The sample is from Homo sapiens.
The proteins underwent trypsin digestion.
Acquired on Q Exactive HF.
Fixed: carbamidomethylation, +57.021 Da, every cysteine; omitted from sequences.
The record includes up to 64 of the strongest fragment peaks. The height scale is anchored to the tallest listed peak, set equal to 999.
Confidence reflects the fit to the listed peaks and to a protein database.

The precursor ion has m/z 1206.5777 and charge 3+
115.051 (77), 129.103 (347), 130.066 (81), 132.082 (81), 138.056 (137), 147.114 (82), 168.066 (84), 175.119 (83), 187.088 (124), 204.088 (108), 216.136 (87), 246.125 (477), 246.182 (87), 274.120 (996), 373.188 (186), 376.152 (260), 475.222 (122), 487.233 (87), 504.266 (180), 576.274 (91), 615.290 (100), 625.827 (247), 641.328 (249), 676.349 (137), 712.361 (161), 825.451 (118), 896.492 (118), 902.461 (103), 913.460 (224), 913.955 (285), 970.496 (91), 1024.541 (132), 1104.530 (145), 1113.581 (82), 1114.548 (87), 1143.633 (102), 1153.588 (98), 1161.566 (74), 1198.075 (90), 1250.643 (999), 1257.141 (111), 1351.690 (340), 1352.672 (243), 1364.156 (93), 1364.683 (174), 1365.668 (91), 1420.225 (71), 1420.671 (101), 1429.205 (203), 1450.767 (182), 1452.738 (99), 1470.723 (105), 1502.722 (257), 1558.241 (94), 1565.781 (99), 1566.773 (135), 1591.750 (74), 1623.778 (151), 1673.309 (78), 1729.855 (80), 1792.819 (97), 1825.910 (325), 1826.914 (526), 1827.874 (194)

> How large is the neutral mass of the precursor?
The expression (m/z − 1.00728) × 3 evaluates to 3616.711 Da.

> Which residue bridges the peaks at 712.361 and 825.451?
Delta = 113.090; match: leucine or isoleucine (L/I) (residue mass 113.084).

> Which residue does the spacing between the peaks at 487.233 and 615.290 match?
The peaks are 128.057 apart, matching glutamine (Q) with residue mass 128.059.

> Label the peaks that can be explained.
129.103 [y1-H2O] | 147.114 [y1] | 216.136 [int. SK] | 246.125 [a2] | 246.182 [y2] | 274.120 [b2] | 373.188 [b3] | 376.152 [int. PYD] | 475.222 [int. PYDV] | 487.233 [b4] | 504.266 [y4] | 615.290 [b5] | 625.827 [y11^2+] | 641.328 [y5] | 676.349 [y12^2+] | 712.361 [y6] | 825.451 [y7] | 896.492 [y8] | 913.460 [y16^2+] | 913.955 [y16^2+ isotope] | 1024.541 [y9] | 1153.588 [y10] | 1250.643 [y11] | 1351.690 [y12] | 1450.767 [y13] | 1565.781 [y14] | 1566.773 [y14 isotope] | 1792.819 [b16] | 1825.910 [y16] | 1826.914 [y16 isotope]

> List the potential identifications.
SWVNQM[Oxidation]ESQTGEASKLPYDVTPEQALAHEEVK
Probability correct: 99%
Other contenders: -

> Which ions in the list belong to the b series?
b2, b3, b4, b5 and b16.